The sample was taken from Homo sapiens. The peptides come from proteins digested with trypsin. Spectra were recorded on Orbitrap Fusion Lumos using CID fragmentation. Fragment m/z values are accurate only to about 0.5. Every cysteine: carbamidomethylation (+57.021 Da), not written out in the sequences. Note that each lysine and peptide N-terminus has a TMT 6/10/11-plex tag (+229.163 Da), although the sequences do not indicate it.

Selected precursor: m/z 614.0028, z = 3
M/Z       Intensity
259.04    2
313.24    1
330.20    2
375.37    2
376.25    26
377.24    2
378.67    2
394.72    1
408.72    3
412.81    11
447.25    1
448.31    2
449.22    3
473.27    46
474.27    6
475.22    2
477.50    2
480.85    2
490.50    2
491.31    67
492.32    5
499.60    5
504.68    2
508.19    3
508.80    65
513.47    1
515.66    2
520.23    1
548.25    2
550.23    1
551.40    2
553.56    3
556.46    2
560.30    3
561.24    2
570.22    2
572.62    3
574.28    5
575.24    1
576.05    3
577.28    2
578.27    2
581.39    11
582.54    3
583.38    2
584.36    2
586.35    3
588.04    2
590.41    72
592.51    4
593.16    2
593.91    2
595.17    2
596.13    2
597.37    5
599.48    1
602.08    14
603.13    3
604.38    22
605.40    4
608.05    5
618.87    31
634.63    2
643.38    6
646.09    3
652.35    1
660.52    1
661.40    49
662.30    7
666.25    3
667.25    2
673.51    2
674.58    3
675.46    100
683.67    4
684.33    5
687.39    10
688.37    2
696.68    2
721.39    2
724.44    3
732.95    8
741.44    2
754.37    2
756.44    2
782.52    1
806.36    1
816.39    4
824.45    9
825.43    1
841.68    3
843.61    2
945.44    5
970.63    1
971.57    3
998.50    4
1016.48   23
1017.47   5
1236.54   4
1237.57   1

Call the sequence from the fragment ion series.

Precursor record: m/z 614.0028 | charge 3+ | neutral mass 1838.987 Da.

Series: y; read from: C-terminus; start: water plus a proton (19.018):
y1 376.25: +357.23 = K(+229.16)
y2 491.31: +115.06 = D
y3 604.38: +113.07 = L/I
y4 661.40: +57.02 = G
y5 824.45: +163.05 = Y
End of the y ladder to MH+: 1015.54 = unidentified residues

b series | from N-terminus | start H+ (1.007):
b? 574.28: +573.27 = unidentified residues
b? 687.39: +113.11 = L/I
b? 816.39: +129.00 = E
b? 945.44: +129.05 = E
b? 1016.48: +71.04 = A
b? 1236.54: +220.06 = a gap that may be G + Y (this step gives no order)
Going from the last b ion to the whole peptide (MH+ minus water): 585.44 = unidentified residues

From these steps alone: (573.27 Da)LEEAYGLDK. Leu and Ile weigh the same, so both are written L.

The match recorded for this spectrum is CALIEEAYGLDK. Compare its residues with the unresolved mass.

(+229.16)-C(+57.02)AL weighs 573.315, for the gap of 573.27.
The whole peptide comes to 1838.985 Da, against 1838.987 measured.

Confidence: 0.99
What each peak is:
y1: 376.25
y1 13C: 377.24
y5^2: 412.81
y6^2: 448.31
b6^2: 473.27
y2: 491.31
y2 13C: 492.32
b7^2: 508.80
b3: 574.28
b3 13C: 575.24
b8-H2O^2: 581.39
y3-H2O: 586.35
b8^2: 590.41
y3: 604.38
y3 13C: 605.40
b9^2: 618.87
y4-H2O: 643.38
y4: 661.40
y4 13C: 662.30
b10^2: 675.46
b4: 687.39
b4 13C: 688.37
b11^2: 732.95
b5: 816.39
y5: 824.45
y5 13C: 825.43
b6: 945.44
b7-H2O: 998.50
b7: 1016.48
b7 13C: 1017.47
b9: 1236.54
b9 13C: 1237.57